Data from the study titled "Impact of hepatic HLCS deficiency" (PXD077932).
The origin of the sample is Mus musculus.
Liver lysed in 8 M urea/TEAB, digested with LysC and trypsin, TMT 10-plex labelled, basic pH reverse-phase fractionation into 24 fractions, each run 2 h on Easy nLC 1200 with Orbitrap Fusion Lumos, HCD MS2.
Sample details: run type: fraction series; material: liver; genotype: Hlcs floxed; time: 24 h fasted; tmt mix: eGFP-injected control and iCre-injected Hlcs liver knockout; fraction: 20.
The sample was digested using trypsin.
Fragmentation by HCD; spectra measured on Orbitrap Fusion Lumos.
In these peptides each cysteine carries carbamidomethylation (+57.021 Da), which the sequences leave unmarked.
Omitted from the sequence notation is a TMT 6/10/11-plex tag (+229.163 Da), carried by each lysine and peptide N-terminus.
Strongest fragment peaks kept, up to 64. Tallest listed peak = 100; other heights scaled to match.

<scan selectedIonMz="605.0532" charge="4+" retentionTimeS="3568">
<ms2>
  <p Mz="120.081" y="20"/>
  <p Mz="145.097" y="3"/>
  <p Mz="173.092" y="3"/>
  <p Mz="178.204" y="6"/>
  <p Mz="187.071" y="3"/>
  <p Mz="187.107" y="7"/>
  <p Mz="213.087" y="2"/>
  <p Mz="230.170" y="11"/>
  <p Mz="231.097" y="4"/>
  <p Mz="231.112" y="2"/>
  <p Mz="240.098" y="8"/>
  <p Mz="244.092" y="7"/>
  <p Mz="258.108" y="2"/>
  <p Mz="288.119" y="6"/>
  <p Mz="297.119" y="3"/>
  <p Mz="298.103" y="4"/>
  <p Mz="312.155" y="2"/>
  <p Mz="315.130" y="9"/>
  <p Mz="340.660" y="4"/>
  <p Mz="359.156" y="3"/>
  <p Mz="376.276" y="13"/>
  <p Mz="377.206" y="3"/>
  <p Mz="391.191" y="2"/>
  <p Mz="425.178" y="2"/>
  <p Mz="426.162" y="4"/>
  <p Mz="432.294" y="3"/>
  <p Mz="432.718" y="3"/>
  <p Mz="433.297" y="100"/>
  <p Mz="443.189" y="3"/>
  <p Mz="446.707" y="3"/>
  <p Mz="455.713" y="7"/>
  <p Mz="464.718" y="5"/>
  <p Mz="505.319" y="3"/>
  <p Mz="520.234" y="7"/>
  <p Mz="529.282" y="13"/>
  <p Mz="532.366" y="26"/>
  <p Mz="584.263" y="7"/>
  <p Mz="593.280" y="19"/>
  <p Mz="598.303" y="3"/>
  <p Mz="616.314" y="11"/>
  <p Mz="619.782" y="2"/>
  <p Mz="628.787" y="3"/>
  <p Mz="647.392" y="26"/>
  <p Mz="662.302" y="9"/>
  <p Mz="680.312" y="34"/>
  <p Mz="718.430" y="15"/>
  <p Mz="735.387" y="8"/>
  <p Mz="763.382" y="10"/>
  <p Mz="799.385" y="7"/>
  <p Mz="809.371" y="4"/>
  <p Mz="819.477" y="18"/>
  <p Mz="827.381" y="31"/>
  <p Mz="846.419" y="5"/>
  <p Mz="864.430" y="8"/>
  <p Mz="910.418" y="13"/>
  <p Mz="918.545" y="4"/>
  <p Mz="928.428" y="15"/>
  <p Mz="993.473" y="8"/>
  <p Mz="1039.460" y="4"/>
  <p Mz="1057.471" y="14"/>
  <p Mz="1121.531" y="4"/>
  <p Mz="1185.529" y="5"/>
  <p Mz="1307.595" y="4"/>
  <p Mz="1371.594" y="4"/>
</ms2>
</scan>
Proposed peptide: M(ox)TDSFTEQADQVTADVGK - 99%
Modified residues: oxidation on M1
Elemental formula: C96[13C]8H167N23[15N]2O38S
Monoisotopic mass: 2416.1834 Da
Precursor error: +0.1 ppm
Protein match: Dihydropteridine reductase (Qdpr, Q8BVI4)
Taxon: Mus musculus
Neutral mass: 2416.184 Da
Fragment annotation: 120.081 [imm(F)], 145.097 [int(TA-CO)], 173.092 [int(TA)], 187.071 [int(AD)], 213.087 [int(TE-H2O)], 230.170 [cleaved tag], 231.097 [int(TE)], 240.098 [int(EQ-H2O)], 244.092 [int(DQ)], 258.108 [int(EQ)], 288.119 [int(TAD)], 315.130 [int(QAD)], 359.156 [int(TEQ)], 376.276 [y1], 377.206 [b1], 433.297 [y2], 443.189 [int(QADQ)], 529.282 [b3-CH4SO], 532.366 [y3], 593.280 [b3], 616.314 [b4-CH4SO], 647.392 [y4], 662.302 [b4-H2O], 680.312 [b4], 718.430 [y5], 763.382 [b5-CH4SO], 799.385 [a5], 809.371 [b5-H2O], 819.477 [y6], 827.381 [b5], 864.430 [b6-CH4SO], 910.418 [b6-H2O], 918.545 [y7], 928.428 [b6], 993.473 [b7-CH4SO], 1039.460 [b7-H2O], 1057.471 [b7], 1121.531 [b8-CH4SO], 1185.529 [b8], 1307.595 [b10-CH4SO], 1371.594 [b10]